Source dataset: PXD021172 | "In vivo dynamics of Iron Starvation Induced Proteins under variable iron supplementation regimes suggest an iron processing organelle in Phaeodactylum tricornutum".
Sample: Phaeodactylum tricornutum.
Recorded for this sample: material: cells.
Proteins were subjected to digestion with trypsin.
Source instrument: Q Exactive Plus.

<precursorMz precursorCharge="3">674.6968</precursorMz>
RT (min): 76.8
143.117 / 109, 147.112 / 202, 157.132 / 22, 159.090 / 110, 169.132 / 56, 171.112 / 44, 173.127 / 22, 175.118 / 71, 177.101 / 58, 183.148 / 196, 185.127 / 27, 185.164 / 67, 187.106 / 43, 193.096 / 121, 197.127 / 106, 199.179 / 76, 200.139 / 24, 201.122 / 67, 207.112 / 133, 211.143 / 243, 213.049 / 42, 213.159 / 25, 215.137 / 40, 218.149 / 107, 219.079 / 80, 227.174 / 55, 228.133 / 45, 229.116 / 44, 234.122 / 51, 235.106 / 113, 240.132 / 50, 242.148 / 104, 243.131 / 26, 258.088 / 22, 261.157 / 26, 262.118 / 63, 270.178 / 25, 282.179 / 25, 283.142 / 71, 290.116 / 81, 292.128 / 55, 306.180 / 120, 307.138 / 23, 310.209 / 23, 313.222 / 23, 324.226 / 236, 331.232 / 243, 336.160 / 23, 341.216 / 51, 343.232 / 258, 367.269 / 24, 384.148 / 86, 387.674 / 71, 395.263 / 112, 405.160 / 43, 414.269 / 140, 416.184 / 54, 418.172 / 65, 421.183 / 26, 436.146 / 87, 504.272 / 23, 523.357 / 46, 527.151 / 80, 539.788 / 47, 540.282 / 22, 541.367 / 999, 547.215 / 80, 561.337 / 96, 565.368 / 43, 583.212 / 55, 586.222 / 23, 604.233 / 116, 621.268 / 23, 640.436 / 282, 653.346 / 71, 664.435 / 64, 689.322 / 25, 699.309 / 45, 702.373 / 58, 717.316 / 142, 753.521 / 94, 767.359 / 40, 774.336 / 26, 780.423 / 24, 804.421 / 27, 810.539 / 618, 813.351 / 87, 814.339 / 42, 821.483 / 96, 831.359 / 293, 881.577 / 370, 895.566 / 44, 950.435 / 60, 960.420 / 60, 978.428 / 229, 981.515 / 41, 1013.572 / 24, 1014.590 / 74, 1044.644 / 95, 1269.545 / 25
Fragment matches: 147.112 -> y1 +K, 218.149 -> y2 +A, 331.232 -> y3 +L, 541.367 -> y5 +PI, 640.436 -> y6 +V, 753.521 -> y7 +L, 810.539 -> y8 +G, 881.577 -> y9 +A, 1044.644 -> y10 +Y, 219.079 -> b2 +M[Oxidation]A, 290.116 -> b3 +A, 418.172 -> b4 +Q, 547.215 -> b5 +E, 604.233 -> b6 +G, 717.316 -> b7 +I, 774.336 -> b8 +G, 831.359 -> b9 +G, 978.428 -> b10 +F, 1269.545 -> b13 +YAG, 200.139 -> y2-18, 201.122 -> y2-17, 313.222 -> y3-18, 586.222 -> b6-18, 699.309 -> b7-18, 767.359 -> b9-64, 813.351 -> b9-18, 814.339 -> b9-17, 960.420 -> b10-18, 262.118 -> a3, 689.322 -> a7, 950.435 -> a10, 143.117 -> int. GI-28, 157.132 -> int. LA-28, 169.132 -> int. VP-28, 171.112 -> int. GI, 183.148 -> int. PI-28, 185.127 -> int. LA, 185.164 -> int. LV-28, 197.127 -> int. VP, 199.179 -> int. IL-28, 207.112 -> int. YA-28, 211.143 -> int. PI, 213.159 -> int. LV, 227.174 -> int. IL, 228.133 -> int. GIG, 235.106 -> int. YA, 242.148 -> int. AGL, 270.178 -> int. GLV, 292.128 -> int. YAG, 310.209 -> int. LVP, 324.226 -> int. PIL, 341.216 -> int. AGLV, 395.263 -> int. PILA
Candidates, best first:
1. M[Oxidation]AAQEGIGGFYAGLVPILAK [high]
Mods: oxidation on M1
Molecular formula: C93H148N22O26S
Calculated mass: 2021.0656 Da
Matched intensity: 71%
Backbone bonds with an ion: 17 of 19
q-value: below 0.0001
Protein: Mitochondrial phosphate carrier protein (PTTT1_LOCUS47326, A0A8J9SF90)
Protein positions: 109-128
Protein's organism: Phaeodactylum tricornutum